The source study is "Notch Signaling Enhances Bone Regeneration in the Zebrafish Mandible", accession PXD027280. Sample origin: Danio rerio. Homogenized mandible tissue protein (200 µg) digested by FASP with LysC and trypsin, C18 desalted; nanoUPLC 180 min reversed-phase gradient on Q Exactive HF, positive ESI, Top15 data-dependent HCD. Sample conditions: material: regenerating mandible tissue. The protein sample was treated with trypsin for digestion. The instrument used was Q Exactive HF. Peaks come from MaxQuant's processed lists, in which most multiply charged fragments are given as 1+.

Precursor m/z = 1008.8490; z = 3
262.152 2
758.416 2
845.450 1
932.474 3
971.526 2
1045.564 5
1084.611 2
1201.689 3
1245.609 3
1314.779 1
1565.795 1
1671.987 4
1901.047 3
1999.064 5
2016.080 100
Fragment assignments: 1245.609 -> y(14), 1565.795 -> b(13)
Assignment: APVYLFEQVQYNLLTPLASSASAGQDGGK (60%); else another sequence or form (40%)
Precursor neutral mass: 3023.525 Da